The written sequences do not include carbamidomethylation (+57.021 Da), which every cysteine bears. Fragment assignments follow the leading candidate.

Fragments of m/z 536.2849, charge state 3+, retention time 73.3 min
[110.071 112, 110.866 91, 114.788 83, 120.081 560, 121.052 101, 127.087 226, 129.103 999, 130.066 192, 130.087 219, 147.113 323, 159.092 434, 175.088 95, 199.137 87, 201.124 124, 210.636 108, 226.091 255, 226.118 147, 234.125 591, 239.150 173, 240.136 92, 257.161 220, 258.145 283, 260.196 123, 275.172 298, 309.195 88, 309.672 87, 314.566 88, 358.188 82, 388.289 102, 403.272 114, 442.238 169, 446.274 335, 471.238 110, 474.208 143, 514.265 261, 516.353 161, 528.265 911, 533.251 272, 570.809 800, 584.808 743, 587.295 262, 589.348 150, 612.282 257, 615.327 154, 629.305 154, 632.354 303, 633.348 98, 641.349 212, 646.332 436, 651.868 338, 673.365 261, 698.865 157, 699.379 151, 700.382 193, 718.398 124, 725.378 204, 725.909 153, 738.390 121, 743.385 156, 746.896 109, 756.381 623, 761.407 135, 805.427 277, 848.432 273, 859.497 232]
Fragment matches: 147.113 [y1] | 275.172 [y2] | 446.274 [y3] | 632.354 [y4] | 761.407 [y5] | 848.432 [y6] | 673.365 [y10^2+] | 746.896 [y11^2+] | 533.251 [b4] | 646.332 [b5] | 129.103 [y1-H2O] | 130.087 [y1-NH3] | 257.161 [y2-H2O] | 258.145 [y2-NH3] | 615.327 [y4-NH3] | 743.385 [y5-H2O] | 738.390 [y11-NH3^2+] | 629.305 [b5-NH3] | 234.125 [a2] | 120.081 [imm. F] | 159.092 [imm. W]
Best hit: NFDRIISEWK[Carbamyl]QK, 90%
Modifications: carbamylation on K10
Chemical formula: C72H111N21O21
Error: +4.1 ppm
Matched intensity: 42%
Neutral mass: 1605.833 Da
Order not fixed by the main ion series: D3-R4

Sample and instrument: Species in the dataset: Anolis carolinensis and Pogona vitticeps. Conditions of this sample: material: back skin. Digestion protease: trypsin. Peptides were fragmented with HCD and the spectra were recorded on Orbitrap Exploris 480.